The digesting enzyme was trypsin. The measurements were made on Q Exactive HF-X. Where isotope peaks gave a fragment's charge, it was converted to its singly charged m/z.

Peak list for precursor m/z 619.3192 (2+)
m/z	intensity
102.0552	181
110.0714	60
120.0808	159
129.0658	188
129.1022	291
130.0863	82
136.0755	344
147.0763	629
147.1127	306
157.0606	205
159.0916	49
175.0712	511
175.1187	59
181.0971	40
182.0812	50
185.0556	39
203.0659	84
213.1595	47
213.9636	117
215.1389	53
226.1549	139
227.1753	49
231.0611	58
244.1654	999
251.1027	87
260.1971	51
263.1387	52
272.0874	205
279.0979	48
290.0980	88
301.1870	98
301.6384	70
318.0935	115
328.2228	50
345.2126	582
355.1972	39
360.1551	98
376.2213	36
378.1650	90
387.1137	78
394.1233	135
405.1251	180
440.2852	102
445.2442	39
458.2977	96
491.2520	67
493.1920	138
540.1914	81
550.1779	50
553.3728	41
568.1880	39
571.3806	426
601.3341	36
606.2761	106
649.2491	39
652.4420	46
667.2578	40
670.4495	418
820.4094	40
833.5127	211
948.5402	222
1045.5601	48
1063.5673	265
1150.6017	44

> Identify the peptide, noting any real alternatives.
1. SSDDYVLLTPK, almost certain, 99%

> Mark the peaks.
[(147.1127, "y1"), (244.1654, "y2"), (345.2126, "y3"), (458.2977, "y4"), (571.3806, "y5"), (670.4495, "y6"), (833.5127, "y7"), (948.5402, "y8"), (1063.5673, "y9"), (1150.6017, "y10"), (175.0712, "b2"), (290.0980, "b3"), (405.1251, "b4"), (568.1880, "b5"), (667.2578, "b6"), (129.1022, "y1-H2O"), (130.0863, "y1-NH3"), (226.1549, "y2-H2O"), (440.2852, "y4-H2O"), (553.3728, "y5-H2O"), (652.4420, "y6-H2O"), (1045.5601, "y9-H2O"), (157.0606, "b2-H2O"), (272.0874, "b3-H2O"), (387.1137, "b4-H2O"), (550.1779, "b5-H2O"), (649.2491, "b6-H2O"), (147.0763, "a2"), (540.1914, "a5"), (185.0556, "int(SD-H2O)"), (203.0659, "int(SD)"), (213.1595, "int(VL)"), (215.1389, "int(LT)"), (227.1753, "int(LL)"), (231.0611, "int(DD)"), (251.1027, "int(DY-CO)"), (263.1387, "int(YV)"), (279.0979, "int(DY)"), (318.0935, "int(SDD)"), (328.2228, "int(LLT)"), (376.2213, "int(YVL)"), (378.1650, "int(DYV)"), (394.1233, "int(DDY)"), (491.2520, "int(DYVL)"), (493.1920, "int(DDYV)"), (136.0755, "imm. Y")]

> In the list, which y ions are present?
y1, y2, y3, y4, y5, y6, y7, y8, y9 and y10.

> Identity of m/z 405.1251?
m/z 405.1251 is b4: the first 4 residues (SSDD), charge 1+.

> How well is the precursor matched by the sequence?
The m/z calculates to 619.3192, so the error is +0.1 ppm.

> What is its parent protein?
Pentraxin family member (LOC108699569, A0A1L8FBP5), residues 29 to 39.